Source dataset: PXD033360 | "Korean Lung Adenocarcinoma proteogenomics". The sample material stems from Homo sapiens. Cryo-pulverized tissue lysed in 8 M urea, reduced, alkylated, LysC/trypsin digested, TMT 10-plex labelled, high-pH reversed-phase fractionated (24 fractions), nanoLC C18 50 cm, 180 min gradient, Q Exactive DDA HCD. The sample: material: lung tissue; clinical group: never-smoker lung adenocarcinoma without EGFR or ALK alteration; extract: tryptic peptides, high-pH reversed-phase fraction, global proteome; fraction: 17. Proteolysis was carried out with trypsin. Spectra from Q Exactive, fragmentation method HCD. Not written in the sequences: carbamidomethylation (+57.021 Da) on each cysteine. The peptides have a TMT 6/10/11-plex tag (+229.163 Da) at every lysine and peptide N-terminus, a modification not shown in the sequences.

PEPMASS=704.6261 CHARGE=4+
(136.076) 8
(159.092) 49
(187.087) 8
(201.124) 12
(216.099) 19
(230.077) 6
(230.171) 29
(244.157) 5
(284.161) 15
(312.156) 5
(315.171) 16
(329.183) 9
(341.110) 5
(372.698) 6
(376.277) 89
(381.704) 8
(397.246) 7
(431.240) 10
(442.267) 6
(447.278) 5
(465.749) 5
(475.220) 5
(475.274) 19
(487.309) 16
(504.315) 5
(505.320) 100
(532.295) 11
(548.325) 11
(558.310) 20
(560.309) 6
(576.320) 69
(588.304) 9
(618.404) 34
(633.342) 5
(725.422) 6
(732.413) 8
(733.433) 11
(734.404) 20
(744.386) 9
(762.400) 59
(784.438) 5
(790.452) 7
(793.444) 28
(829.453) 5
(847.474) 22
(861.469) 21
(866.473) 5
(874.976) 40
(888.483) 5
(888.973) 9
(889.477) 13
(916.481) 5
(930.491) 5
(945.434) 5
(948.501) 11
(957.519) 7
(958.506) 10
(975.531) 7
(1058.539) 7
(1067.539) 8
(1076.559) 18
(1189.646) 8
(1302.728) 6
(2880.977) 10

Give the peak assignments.
y1 376.277, y2 505.320, y3 618.404, y4 733.433, y5 790.452, y6 847.474, y7 975.531, b3 475.274, b4 576.320, b5 762.400, b6 861.469, b7 948.501, b8 1076.559, b9 1189.646, b10 1302.728, y2-H2O 487.309, y2-H2O++ 244.157, y7-H2O 957.519, y7-NH3 958.506, b4-H2O 558.310, b5-H2O 744.386, b7-H2O 930.491, a3 447.278, a4 548.325, a5 734.404, internal SQ 216.099, internal GGD 230.077, internal SQI 329.183, internal SQIL 442.267, Imm-Y 136.076, Imm-W 159.092, tag ion 230.171

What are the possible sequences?
SGTTWVSQILDM(+15.99)IYQGGDLEK
Certainty: fairly high, 90%
Alternatives: -